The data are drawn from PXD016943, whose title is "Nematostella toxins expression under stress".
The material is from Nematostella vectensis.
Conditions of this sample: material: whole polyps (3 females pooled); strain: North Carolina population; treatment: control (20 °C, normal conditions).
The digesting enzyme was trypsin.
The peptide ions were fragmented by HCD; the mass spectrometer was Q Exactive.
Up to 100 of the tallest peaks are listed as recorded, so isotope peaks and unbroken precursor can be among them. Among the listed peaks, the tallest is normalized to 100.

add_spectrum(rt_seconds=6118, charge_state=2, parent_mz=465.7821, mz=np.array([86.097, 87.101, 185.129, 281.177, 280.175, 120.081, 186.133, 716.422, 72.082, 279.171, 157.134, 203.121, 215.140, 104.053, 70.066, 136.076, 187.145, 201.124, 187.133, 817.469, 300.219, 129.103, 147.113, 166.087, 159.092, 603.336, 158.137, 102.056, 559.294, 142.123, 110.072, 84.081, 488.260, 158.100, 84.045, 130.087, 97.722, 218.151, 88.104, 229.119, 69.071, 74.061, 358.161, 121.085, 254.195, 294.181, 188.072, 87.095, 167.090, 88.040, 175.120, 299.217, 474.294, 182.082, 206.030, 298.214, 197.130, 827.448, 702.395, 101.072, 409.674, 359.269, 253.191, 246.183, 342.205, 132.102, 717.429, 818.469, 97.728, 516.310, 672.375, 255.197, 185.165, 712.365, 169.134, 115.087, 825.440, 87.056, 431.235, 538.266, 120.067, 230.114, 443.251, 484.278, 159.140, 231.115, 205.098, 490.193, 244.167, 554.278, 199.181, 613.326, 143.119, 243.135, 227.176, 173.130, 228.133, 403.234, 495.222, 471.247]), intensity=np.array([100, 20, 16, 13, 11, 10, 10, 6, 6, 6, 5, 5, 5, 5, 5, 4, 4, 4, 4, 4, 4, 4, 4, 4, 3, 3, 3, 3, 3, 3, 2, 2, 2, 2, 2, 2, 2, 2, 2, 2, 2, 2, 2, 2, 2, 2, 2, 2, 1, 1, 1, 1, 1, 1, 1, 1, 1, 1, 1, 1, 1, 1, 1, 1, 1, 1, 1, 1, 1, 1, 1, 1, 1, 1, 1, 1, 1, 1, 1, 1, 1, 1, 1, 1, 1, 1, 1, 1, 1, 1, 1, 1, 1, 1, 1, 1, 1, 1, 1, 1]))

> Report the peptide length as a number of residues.
Number of residues: 8.

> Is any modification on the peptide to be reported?
No, nothing to report.

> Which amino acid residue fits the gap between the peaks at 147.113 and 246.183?
The difference is 99.070, which corresponds to valine (V), residue mass 99.068.

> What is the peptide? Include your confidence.
- LTIEDLVK: almost certain, 99%

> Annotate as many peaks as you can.
86.097 [L/I immonium], 87.101 [L/I immonium+i], 716.422 [y6], 72.082 [V immonium], 215.140 [b2], 187.145 [a2], 201.124 [internal DL-28], 817.469 [y7], 129.103 [y1-18], 147.113 [y1], 603.336 [y5], 102.056 [E immonium], 84.081 [K-17 immonium], 84.045 [E-18 immonium], 130.087 [y1-17], 88.104 [L/I immonium+2i], 229.119 [internal DL], 74.061 [T immonium], 358.161 [internal IED], 88.040 [D immonium], 474.294 [y4], 197.130 [b2-18], 359.269 [y3], 246.183 [y2], 717.429 [y6+i], 818.469 [y7+i], 243.135 [internal IE], 471.247 [internal IEDL]

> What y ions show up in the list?
y1, y2, y3, y4, y5, y6 and y7.

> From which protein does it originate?
Multifunctional protein CAD (NEMVEDRAFT_v1g189113, A7SF31), residues 1732 to 1739; it is shared, with other genes numbering 1.